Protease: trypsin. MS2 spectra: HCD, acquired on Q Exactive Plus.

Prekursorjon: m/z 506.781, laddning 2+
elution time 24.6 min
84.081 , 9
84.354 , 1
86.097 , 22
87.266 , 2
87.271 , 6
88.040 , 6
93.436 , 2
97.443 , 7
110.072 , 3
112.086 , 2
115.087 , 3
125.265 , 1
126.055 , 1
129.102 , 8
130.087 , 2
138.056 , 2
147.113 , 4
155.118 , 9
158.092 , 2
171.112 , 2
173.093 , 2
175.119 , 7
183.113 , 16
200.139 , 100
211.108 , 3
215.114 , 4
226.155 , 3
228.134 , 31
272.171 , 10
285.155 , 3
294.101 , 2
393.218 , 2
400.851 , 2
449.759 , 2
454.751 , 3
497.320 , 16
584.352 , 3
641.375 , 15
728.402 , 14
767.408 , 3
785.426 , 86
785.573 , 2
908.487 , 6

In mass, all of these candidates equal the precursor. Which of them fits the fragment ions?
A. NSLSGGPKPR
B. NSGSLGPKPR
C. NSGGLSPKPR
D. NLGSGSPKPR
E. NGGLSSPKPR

Best fit: D

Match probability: 99%
Interpreted peaks: imm K-NH3 = 84.081, imm L/I = 86.097, imm R-NH3 = 112.086, y1-NH3 = 158.092, internal-LG = 171.112, y1 = 175.119, a2 = 200.139, b2-NH3 = 211.108, internal-PK = 226.155, b2 = 228.134, y2 = 272.171, b3 = 285.155, y8++ = 393.218, y9++ = 449.759, y4 = 497.320, y5 = 584.352, y6 = 641.375, y7 = 728.402, y8-H2O = 767.408, y8 = 785.426